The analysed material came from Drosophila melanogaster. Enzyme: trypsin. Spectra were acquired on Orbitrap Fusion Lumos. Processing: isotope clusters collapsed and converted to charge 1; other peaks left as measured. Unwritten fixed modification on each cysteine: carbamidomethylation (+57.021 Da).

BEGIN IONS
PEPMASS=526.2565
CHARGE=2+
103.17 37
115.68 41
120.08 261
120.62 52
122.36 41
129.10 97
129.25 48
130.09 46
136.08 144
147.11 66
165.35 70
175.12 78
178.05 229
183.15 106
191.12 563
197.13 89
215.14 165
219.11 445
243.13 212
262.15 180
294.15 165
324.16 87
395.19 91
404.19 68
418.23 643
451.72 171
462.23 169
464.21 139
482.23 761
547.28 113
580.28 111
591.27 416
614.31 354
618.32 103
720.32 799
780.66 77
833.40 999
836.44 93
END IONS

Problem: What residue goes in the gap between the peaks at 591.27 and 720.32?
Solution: A residue mass of 129.04, that of glutamate (E), matches the observed gap of 129.05.

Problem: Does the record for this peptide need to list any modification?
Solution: No.

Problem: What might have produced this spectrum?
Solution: AFLEEAESR [very high]

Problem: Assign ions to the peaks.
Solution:
y1 175.12
y2 262.15
y4 462.23
y5 591.27
y6 720.32
y7 833.40
b2 219.11
y8-NH3++ 482.23
a2 191.12
internal-LE-CO 215.14
internal-LE 243.13
immonium F 120.08

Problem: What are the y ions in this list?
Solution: y1, y2, y4, y5, y6 and y7.

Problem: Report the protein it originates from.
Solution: Retrovirus-related Gag polyprotein from copia-like transposable element 17.6 (gag, P04282), residues 120 to 128 (not unique: other genes encoding it, 1).

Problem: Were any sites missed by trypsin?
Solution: No.